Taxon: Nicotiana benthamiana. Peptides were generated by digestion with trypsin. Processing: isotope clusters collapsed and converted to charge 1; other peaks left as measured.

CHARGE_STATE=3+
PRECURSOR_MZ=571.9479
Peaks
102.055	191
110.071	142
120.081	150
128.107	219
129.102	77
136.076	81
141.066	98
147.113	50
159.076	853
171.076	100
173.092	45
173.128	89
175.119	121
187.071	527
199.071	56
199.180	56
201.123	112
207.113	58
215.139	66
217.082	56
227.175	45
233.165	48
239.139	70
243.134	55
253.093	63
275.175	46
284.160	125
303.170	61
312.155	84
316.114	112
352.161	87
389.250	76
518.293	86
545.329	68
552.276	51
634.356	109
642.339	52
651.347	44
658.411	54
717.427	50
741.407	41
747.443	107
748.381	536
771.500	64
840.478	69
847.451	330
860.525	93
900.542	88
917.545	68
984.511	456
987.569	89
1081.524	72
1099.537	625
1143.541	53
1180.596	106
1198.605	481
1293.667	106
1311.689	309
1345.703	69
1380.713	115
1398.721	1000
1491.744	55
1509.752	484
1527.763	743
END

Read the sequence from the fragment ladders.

The precursor at m/z 571.9479, charge 3+, has a neutral mass of 1712.822 Da.

y-ion ladder, read starting at the C-terminus, from H2O plus a proton (19.018):
y1 175.119: +156.101 = R
y3 389.250: +214.131 = tentatively L/I + T, order unknown
y4 518.293: +129.043 = E
y6 748.381: +230.088 = tentatively E + T, order unknown
y7 847.451: +99.070 = V
y8 984.511: +137.060 = H
y9 1099.537: +115.026 = D
y10 1198.605: +99.068 = V
y11 1311.689: +113.084 = L/I
y12 1398.721: +87.032 = S
y13 1527.763: +129.042 = E
Difference between MH+ and the last y ion: 186.07 = tentatively W, or A + D, or E + G, order unknown

b ladder, starting at 1.007 for a proton, read from the N-terminus:
b ion 187.071: +186.064 = tentatively W, or A + D, or E + G, order unknown
b ion 316.114: +129.043 = E

Putting the steps together: (186.064 Da)ESLVDHV(230.088 Da)E(214.131 Da)R. This is not a full sequence. Any L could be I.

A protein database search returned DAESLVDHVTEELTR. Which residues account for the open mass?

Gap 186.064 -> DA (186.064)
Gap 230.088 -> TE (230.090)
Gap 214.131 -> LT (214.132)
Calculated mass 1712.822 Da; observed 1712.822 Da.

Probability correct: 0.99
Peak assignments: 175.119 [y1], 389.250 [y3], 518.293 [y4], 748.381 [y6], 847.451 [y7], 984.511 [y8], 1099.537 [y9], 1198.605 [y10], 1311.689 [y11], 1398.721 [y12], 1527.763 [y13], 187.071 [b2], 316.114 [b3], 1081.524 [y9-H2O], 1180.596 [y10-H2O], 1293.667 [y11-H2O], 1380.713 [y12-H2O], 1509.752 [y13-H2O], 159.076 [a2], 173.128 [internal-SL-CO], 199.071 [internal-ES-H2O], 201.123 [internal-SL], 215.139 [internal-LT], 217.082 [internal-ES], 243.134 [internal-EL], 253.093 [internal-DH], 352.161 [internal-VDH], 102.055 [Imm-E], 110.071 [Imm-H]